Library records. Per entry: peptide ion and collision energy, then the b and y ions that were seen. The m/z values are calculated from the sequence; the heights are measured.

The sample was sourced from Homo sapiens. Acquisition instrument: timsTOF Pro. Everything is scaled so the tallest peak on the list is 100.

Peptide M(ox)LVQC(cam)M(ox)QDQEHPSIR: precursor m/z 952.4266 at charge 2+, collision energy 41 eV
261.13=51% (b2+)
360.20=31% (b3+)
375.24=11% (y3+)
472.29=100% (y4+)
488.25=40% (b4+)
609.35=61% (y5+)
738.39=22% (y6+)
795.32=27% (b6+)
866.45=8% (y7+)
981.47=37% (y8+)
1038.41=58% (b8+)
1109.53=9% (y9+)
1166.46=76% (b9+)
1256.57=34% (y10+)
1295.51=39% (b10+)
1416.60=21% (y11+)
1432.57=60% (b11+)
1544.66=27% (y12+)

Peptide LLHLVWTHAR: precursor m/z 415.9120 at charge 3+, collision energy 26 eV
246.16=36% (y2+)
364.23=34% (b3+)
383.21=65% (y3+)
477.32=30% (b4+)
484.26=67% (y4+)
510.28=47% (y8++)
670.34=89% (y5+)
769.41=100% (y6+)
882.49=55% (y7+)

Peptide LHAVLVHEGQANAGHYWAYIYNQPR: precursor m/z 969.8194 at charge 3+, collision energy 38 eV
251.15=29% (b2+)
421.26=57% (b4+)
514.27=50% (y4+)
633.41=70% (b6+)
677.34=48% (y5+)
942.47=26% (b17++)
953.48=100% (y7+)
1024.52=39% (y8+)
1059.52=51% (b19++)
1069.50=43% (y18++)
1138.03=34% (y19++)
1187.56=83% (y20++)
1244.10=71% (y21++)

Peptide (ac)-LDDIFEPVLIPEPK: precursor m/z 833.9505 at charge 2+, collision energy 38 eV
386.16=100% (b3+)
470.26=32% (y4+)
499.24=39% (b4+)
583.34=23% (y5+)
646.31=33% (b5+)
696.43=18% (y6+)
775.35=22% (b6+)
795.50=16% (y7+)
872.40=4% (b7+)
892.55=38% (y8+)
971.47=4% (b8+)
1021.59=20% (y9+)
1084.56=21% (b9+)
1168.66=8% (y10+)
1281.75=9% (y11+)
1511.80=4% (y13+)

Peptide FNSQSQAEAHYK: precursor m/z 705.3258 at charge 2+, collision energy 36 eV
349.15=89% (b3+)
447.24=67% (y3+)
477.21=73% (b4+)
518.27=100% (y4+)
647.31=87% (y5+)
692.30=67% (b6+)
718.35=75% (y6+)
933.44=22% (y8+)
1061.50=68% (y9+)
1100.48=40% (b10+)
1148.53=98% (y10+)

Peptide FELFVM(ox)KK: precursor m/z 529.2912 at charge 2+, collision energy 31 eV
275.21=17% (y2+)
277.12=74% (b2+)
390.20=42% (b3+)
422.24=100% (y3+)
521.31=80% (y4+)
537.27=39% (b4+)
668.38=69% (y5+)
781.46=58% (y6+)
910.51=25% (y7+)

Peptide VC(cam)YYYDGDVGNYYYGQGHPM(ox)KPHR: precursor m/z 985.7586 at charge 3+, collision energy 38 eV
260.11=62% (b2+)
391.21=89% (y6++)
409.23=27% (y3+)
423.17=78% (b3+)
580.79=100% (y10++)
586.23=73% (b4+)
684.36=38% (y5+)
743.85=21% (y12++)
749.30=40% (b5+)
781.41=22% (y6+)
864.32=24% (b6+)
910.92=53% (y15++)
921.34=9% (b7+)
960.45=69% (y16++)
975.49=11% (y8+)
1017.97=24% (y17++)
1036.37=27% (b8+)
1046.48=56% (y18++)
1087.93=92% (b18++)
1103.99=49% (y19++)
1135.44=10% (b9+)
1136.46=12% (b19++)
1160.57=21% (y10+)
1185.52=23% (y20++)
1267.05=26% (y21++)
1306.50=25% (b11+)
1348.58=69% (y22++)
1391.08=52% (b23++)
1428.60=43% (y23++)
1486.70=40% (y12+)

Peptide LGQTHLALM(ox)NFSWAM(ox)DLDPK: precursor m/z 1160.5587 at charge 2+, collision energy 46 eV
244.17=71% (y2+)
359.19=100% (y3+)
400.22=43% (b4+)
472.28=37% (y4+)
537.28=65% (b5+)
587.30=59% (y5+)
650.36=54% (b6+)
721.40=57% (b7+)
734.34=13% (y6+)
805.38=38% (y7+)
834.48=53% (b8+)
981.52=44% (b9+)
1078.49=65% (y9+)
1095.56=54% (b10+)
1486.63=38% (y12+)

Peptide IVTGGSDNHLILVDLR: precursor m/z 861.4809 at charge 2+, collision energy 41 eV
213.16=28% (b2+)
288.20=100% (y2+)
314.21=15% (b3+)
403.23=24% (y3+)
428.25=10% (b5+)
502.30=17% (y4+)
615.38=44% (y5+)
630.31=12% (b7+)
728.47=40% (y6+)
744.35=5% (b8+)
841.55=16% (y7+)
881.41=13% (b9+)
978.61=11% (y8+)
994.50=10% (b10+)
1092.65=31% (y9+)
1107.58=13% (b11+)
1207.68=11% (y10+)
1220.66=21% (b12+)
1351.73=5% (y12+)
1408.75=23% (y13+)
1434.76=5% (b14+)

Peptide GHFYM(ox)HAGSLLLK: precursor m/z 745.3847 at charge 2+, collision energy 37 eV
260.20=75% (y2+)
342.16=56% (b3+)
373.28=54% (y3+)
486.36=59% (y4+)
505.22=62% (b4+)
573.40=31% (y5+)
630.42=56% (y6+)
652.25=92% (b5+)
701.46=59% (y7+)
789.31=46% (b6+)
838.51=58% (y8+)
860.35=41% (b7+)
917.37=29% (b8+)
985.55=24% (y9+)
1004.40=76% (b9+)
1117.49=39% (b10+)
1148.61=100% (y10+)
1230.57=56% (b11+)
1295.68=32% (y11+)

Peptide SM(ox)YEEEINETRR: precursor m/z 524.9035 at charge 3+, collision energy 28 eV
216.64=9% (y3++)
235.07=10% (b2+)
331.22=5% (y2+)
338.18=11% (y5++)
394.72=21% (y6++)
398.14=9% (b3+)
432.27=5% (y3+)
459.24=13% (y7++)
523.76=12% (y8++)
561.31=4% (y4+)
588.29=24% (y9++)
669.82=100% (y10++)
675.35=11% (y5+)
743.34=5% (y11++)
785.27=1% (b6+)
788.44=3% (y6+)
1046.52=3% (y8+)

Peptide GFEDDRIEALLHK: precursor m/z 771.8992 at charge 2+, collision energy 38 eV
284.17=82% (y2+)
397.26=100% (y3+)
449.17=88% (b4+)
581.38=66% (y5+)
720.29=35% (b6+)
823.50=17% (y7+)
833.38=15% (b7+)
962.42=68% (b8+)
979.60=82% (y8+)
1033.46=17% (b9+)
1146.54=78% (b10+)
1259.63=15% (b11+)